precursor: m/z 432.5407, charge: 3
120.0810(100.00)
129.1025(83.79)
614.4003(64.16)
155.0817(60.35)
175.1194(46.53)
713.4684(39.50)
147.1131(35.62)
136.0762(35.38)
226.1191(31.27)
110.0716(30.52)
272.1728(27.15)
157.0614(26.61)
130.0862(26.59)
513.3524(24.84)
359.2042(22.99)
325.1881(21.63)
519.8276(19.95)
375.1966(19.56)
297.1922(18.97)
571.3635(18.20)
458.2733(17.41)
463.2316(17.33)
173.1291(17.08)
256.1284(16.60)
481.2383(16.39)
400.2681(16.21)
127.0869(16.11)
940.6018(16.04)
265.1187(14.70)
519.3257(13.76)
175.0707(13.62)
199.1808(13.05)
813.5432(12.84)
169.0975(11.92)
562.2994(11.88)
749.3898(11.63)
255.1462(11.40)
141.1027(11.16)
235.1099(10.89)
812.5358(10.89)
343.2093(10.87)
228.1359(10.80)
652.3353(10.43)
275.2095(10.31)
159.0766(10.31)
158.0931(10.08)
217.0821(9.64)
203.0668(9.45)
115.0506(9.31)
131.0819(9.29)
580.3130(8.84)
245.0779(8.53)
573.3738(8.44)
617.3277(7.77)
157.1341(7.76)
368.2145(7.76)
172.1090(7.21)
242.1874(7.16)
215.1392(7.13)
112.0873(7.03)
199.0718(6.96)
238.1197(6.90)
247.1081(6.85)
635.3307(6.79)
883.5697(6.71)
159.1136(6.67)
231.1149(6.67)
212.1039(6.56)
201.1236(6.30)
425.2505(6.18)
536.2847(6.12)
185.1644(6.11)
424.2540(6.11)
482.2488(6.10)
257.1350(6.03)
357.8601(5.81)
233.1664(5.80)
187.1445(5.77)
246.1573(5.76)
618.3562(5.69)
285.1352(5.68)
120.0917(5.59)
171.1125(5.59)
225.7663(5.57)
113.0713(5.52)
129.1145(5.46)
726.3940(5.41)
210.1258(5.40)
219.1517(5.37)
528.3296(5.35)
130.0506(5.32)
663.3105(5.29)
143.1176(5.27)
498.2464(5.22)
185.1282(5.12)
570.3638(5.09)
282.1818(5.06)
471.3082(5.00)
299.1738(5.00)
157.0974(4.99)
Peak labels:
120.08: immonium F
129.10: y1-H2O
130.09: y1-NH3
147.11: y1
175.07: a2
203.07: b2
275.21: y2
425.25: y7++
573.37: y5
Putative IDs:
1. SDEDFENALKK: fairly confident
PTMs: none; Molecular formula: C55H86N14O22; Error: -3.0 ppm; Bonds covered: 5 of 10; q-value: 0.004; Observed mass: 1294.600 Da

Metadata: Enzymatic digestion was performed using trypsin. The fragmentation method was HCD.